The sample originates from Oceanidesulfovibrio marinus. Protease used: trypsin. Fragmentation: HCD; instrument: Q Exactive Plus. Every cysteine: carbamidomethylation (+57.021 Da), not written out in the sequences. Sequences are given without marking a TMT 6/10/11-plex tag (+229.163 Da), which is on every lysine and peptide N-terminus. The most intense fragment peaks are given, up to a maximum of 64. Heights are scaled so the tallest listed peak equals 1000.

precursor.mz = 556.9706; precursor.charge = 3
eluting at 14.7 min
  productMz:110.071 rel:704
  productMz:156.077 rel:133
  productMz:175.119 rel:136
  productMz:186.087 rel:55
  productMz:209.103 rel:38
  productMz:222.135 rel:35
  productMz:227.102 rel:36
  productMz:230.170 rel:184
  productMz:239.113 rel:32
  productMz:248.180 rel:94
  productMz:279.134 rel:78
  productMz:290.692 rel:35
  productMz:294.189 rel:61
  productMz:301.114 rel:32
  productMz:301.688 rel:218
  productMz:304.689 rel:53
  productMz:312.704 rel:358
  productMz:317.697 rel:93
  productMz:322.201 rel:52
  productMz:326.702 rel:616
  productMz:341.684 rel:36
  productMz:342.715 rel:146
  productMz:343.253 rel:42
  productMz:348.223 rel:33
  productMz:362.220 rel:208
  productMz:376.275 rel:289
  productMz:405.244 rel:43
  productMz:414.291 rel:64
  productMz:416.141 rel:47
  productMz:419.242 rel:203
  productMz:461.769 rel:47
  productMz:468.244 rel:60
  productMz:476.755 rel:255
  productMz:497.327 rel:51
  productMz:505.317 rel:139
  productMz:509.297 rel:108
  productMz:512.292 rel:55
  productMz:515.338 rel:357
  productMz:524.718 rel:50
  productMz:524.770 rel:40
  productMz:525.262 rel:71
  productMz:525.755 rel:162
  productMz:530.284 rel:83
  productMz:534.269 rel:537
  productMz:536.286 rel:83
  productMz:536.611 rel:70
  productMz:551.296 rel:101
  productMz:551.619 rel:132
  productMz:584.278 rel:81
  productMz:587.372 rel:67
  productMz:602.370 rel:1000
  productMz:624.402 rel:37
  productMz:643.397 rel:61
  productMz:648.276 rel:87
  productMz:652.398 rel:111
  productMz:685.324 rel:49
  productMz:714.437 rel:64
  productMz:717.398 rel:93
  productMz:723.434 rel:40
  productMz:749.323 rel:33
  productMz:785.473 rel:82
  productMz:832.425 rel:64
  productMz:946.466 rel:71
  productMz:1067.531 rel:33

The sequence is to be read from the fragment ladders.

The precursor sits at m/z 556.9706 with charge 3+, so the neutral mass is 1667.890 Da.

y ions, from the C-terminus, starting at water plus a proton (19.018):
y1 376.275: +357.257 = K(+229.16)
y2 505.317: +129.042 = E
y3 602.370: +97.053 = P
y4 717.398: +115.028 = D
y5 832.425: +115.027 = D
y6 946.466: +114.041 = N
What is left from the last y ion to MH+: 722.43 = a gap of unknown composition

b series read N-terminus first; origin at a proton (1.007):
b1 343.253: +342.246 = L/I with the terminal +229.16
b2 414.291: +71.038 = A
b3 515.338: +101.047 = T
b4 652.398: +137.060 = H
b5 723.434: +71.036 = A
b(n) 1067.531: +344.097 = a gap of unknown composition
From the final b ion to the whole peptide (MH+ minus water): 583.36 = a gap of unknown composition

For the matched peptide, IATHANDDPEK, the calculated mass is 1667.888 Da. Caveat: nothing in these steps tells L from I.

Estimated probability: 0.99
Assigned peaks:
ion	m/z
y3+	602.370
immonium H	110.071
b4++	326.702
b8++	534.269
b3+	515.338
y1+	376.275
b7++	476.755
y3++	301.688
b5++	362.220
b6++	419.242
cleaved tag	230.170
b8-NH3++	525.755
y2+	505.317
b4+	652.398
parent-NH3+++	551.296
b4-H2O++	317.697
y4+	717.398
b8-H2O++	525.262
y6+	946.466
b2+	414.291
y5+	832.425
b7-NH3++	468.244
int. AN	186.087
b3-H2O+	497.327
int. ANDD	416.141
b1+	343.253
b5+	723.434
int. HA	209.103
a4+	624.402
int. PE	227.102
b8+	1067.531
int. TH	239.113
int. AND	301.114